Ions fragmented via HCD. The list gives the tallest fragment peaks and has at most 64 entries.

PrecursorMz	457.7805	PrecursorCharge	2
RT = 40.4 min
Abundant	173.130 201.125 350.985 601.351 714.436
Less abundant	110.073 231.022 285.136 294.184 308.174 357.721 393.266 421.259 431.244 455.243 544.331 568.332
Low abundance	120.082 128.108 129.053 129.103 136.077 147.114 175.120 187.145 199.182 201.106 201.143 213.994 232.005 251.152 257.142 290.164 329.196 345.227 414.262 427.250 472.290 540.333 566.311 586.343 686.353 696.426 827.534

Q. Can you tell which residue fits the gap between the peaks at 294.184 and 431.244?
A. The peaks are 137.060 apart, matching histidine (H) with residue mass 137.059.

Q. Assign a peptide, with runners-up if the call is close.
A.
1. SLIGLHFK 99%

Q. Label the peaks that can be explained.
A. immonium H at 110.073 | immonium F at 120.082 | y1-H2O at 129.103 | y1 at 147.114 | a2 at 173.130 | b2 at 201.125 | int. LH at 251.152 | int. HF-CO at 257.142 | int. HF at 285.136 | y2 at 294.184 | int. GLH at 308.174 | y6(2+) at 357.721 | y7(2+) at 414.262 | int. IGLH at 421.259 | y3 at 431.244 | int. GLHF at 455.243 | y4 at 544.331 | y5 at 601.351 | y6 at 714.436

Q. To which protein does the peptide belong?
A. Protein mago nashi homolog 2 (MAGOHB, Q96A72), residues 137 to 144 (shared; other genes: 1).

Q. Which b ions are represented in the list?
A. b2.

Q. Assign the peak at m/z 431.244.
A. Assignment for m/z 431.244: y3, i.e. the last 3 residues (HFK), charge 1+.